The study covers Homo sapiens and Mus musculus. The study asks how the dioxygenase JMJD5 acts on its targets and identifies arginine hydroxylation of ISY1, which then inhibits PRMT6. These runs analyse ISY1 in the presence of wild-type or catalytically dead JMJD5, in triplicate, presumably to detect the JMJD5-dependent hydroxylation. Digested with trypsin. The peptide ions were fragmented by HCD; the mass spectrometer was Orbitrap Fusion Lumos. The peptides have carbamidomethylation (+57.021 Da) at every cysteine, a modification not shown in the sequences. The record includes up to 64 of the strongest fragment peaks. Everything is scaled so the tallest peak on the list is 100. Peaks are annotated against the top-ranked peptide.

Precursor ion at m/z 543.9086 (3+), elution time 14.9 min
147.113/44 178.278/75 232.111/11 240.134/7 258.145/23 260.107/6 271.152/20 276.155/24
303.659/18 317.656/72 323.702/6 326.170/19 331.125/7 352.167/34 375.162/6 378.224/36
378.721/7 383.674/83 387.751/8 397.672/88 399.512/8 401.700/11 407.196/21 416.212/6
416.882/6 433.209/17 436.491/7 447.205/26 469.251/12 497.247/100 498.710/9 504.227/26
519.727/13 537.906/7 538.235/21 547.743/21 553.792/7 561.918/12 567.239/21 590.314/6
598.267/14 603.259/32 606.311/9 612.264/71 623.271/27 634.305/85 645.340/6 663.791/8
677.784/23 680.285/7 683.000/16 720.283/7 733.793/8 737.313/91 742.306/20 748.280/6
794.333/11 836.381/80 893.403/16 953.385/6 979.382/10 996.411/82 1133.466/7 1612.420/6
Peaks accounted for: 147.113 y1, 258.145 y2-H2O, 260.107 y4-NH3++, 271.152 b2, 276.155 y2, 317.656 b5++, 331.125 internal NSE, 397.672 b6++, 407.196 y3, 447.205 b7++, 469.251 a4, 497.247 b4, 498.710 y8++, 504.227 b8++, 537.906 p-H2O+++, 538.235 p-NH3+++, 547.743 b9++, 567.239 y9++, 603.259 b10-H2O++, 606.311 a5, 612.264 b10++, 623.271 y5, 634.305 b5, 677.784 b11++, 680.285 y11++, 720.283 y6-NH3, 733.793 b12-NH3++, 737.313 y6, 742.306 b12++, 794.333 b6, 836.381 y7, 893.403 b7, 979.382 y8-NH3, 996.411 y8, 1133.466 y9
First choice: RNPEHCVNSEMEK [0.99]
Formula: C64H104N22O24S2
Precursor mass error: +0.3 ppm
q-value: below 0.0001
From protein: Breast cancer type 2 susceptibility protein (BRCA2, P51587)
Location: 2112-2124
Species: Homo sapiens